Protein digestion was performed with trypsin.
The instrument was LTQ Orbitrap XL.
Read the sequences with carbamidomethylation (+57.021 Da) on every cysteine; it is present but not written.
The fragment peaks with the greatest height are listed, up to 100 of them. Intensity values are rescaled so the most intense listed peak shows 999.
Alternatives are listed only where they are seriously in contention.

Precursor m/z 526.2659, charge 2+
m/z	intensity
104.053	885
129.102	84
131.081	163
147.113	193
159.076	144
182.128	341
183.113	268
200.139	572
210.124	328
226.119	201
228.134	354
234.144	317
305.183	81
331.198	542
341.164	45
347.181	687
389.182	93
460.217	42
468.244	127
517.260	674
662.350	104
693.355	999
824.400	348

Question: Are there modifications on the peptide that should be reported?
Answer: Modifications to report: none.

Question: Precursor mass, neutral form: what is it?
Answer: The neutral mass is 1050.517 Da, from (m/z − 1.00728) × 2.

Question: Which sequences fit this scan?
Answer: QVMPQYASK
Match probability: 0.99

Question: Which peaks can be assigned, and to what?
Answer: immonium M = 104.053 | y1-H2O = 129.102 | int(AS-CO) = 131.081 | y1 = 147.113 | int(AS) = 159.076 | a2 = 200.139 | b2-H2O = 210.124 | int(PQ) = 226.119 | b2 = 228.134 | y2 = 234.144 | y3 = 305.183 | b3-H2O = 341.164 | y6²⁺ = 347.181 | int(PQY) = 389.182 | int(PQYA) = 460.217 | y4 = 468.244 | p-H2O²⁺ = 517.260 | y6 = 693.355 | y7 = 824.400

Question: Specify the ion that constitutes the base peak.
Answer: It is y6 at m/z 693.355: the last 6 residues (PQYASK), charge 1+.